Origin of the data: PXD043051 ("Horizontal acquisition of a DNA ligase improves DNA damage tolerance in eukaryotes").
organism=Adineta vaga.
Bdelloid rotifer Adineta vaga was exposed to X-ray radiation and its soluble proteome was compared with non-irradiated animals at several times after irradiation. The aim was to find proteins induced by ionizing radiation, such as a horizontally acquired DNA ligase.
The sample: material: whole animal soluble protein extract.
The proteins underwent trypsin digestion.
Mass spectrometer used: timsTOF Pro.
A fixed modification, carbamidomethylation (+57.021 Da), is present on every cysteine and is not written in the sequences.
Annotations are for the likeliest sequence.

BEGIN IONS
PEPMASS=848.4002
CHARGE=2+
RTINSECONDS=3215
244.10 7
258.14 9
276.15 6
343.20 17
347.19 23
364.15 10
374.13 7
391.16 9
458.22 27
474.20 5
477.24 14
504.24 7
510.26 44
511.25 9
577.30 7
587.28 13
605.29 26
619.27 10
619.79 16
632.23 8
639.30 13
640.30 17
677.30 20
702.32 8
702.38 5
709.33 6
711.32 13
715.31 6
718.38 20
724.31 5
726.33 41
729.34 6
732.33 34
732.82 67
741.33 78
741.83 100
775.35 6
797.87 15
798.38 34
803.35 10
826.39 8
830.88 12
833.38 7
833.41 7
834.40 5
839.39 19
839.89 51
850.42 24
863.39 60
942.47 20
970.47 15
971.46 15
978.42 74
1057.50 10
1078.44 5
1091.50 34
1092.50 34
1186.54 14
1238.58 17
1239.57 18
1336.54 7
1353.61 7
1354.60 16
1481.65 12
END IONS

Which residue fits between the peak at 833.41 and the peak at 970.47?
With a residue mass of 137.06, histidine (H) matches the gap of 137.06.

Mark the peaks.
741.83  y12^2+i
741.33  y12^2
978.42  y8
732.82  y12-NH3^2
863.39  y7
839.89  parent-NH3^2
510.26  y4
726.33  y6
1092.50  y9+i
1091.50  y9
732.33  y12-H2O^2
458.22  b4
605.29  b5
347.19  y3
677.30  y11^2
718.38  b6
942.47  a8
839.39  parent-H2O^2
343.20  b3
1238.58  y10
619.79  y10^2
970.47  b8
797.87  y13^2
1186.54  b10
587.28  b5-H2O
639.30  y5
1481.65  y12
1057.50  b9
364.15  internal EYA
258.14  y2-H2O
702.32  b12-NH3^2
504.24  internal LQDF
833.41  b7
1353.61  y11
577.30  a5
775.35  b13^2

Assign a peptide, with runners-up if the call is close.
TLQDFLDHSEYAEK, probability 0.99

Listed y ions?
y3, y4, y5, y6, y7, y8, y9, y10, y11, y12 and y13.

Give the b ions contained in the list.
b3, b4, b5, b6, b7, b8, b9, b10 and b13.

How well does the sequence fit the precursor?
The m/z should be 848.3967 in theory, so the error is +4.2 ppm.